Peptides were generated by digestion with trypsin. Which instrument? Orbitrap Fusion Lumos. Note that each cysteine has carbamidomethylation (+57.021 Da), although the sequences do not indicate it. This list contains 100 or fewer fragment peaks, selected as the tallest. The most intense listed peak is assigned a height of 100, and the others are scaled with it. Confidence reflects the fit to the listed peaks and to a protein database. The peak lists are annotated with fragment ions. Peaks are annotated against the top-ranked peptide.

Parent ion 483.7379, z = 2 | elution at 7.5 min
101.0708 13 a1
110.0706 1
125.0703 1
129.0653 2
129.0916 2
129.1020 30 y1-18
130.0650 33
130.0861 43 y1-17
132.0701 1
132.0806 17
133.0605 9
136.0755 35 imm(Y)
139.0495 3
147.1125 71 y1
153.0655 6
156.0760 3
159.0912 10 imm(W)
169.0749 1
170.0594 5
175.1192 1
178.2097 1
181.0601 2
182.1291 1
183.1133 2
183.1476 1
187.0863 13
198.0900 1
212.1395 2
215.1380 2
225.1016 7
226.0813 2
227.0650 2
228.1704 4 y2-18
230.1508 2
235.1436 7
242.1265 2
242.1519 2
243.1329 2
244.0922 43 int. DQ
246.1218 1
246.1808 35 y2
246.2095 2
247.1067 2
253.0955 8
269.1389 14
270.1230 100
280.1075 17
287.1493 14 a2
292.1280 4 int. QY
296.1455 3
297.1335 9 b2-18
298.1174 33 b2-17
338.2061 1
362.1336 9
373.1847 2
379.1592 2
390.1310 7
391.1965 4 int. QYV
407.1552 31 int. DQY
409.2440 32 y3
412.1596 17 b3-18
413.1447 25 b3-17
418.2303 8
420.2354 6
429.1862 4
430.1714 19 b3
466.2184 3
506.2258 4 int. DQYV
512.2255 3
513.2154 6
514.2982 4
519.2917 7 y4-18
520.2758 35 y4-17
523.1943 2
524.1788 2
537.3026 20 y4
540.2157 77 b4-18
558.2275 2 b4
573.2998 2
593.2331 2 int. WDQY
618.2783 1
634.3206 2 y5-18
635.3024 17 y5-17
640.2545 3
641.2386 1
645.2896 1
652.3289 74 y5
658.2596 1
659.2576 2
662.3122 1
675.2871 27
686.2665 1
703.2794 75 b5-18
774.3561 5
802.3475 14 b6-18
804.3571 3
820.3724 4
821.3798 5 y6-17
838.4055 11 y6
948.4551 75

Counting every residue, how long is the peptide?
A total of 7 residues.

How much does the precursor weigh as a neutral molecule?
That works out to 965.461 Da: (m/z − 1.00728) × 2.

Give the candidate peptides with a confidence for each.
QWDQYVK
Estimated confidence: 99%